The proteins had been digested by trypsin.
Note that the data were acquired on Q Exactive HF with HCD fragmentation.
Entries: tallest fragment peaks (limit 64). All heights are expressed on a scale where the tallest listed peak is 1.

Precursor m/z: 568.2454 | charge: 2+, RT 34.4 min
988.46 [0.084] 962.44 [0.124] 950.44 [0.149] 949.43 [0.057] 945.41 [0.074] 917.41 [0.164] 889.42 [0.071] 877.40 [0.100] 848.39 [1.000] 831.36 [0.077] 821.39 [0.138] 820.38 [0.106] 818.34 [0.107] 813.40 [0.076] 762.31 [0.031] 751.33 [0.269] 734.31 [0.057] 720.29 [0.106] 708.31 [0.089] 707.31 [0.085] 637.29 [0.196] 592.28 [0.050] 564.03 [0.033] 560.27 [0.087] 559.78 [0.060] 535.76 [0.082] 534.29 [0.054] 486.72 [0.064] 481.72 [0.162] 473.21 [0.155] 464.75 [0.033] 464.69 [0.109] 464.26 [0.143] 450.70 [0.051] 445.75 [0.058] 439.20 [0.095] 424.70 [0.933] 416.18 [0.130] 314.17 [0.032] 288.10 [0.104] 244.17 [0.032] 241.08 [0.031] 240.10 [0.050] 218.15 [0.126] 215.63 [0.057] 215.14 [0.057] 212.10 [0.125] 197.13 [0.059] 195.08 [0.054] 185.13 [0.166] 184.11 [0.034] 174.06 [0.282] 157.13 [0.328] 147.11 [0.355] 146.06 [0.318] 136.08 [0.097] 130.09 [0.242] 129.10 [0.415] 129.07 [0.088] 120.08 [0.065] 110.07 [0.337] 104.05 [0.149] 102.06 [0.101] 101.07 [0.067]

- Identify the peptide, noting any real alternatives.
    (ac)-MNPNCARCGK: 99%

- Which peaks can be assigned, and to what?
  147.11 is y1, 534.29 is y5, 637.29 is y6, 751.33 is y7, 848.39 is y8, 424.70 is y8++, 962.44 is y9, 481.72 is y9++, 174.06 is b1, 288.10 is b2, 129.10 is y1-H2O, 130.09 is y1-NH3, 734.31 is y7-NH3, 831.36 is y8-NH3, 416.18 is y8-NH3++, 945.41 is y9-NH3, 473.21 is y9-NH3++, 146.06 is a1, 184.11 is internal-NP-CO, 212.10 is internal-NP, 104.05 is imm. M

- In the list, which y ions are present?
  y1, y5, y6, y7, y8 and y9.

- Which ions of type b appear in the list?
  b1 and b2.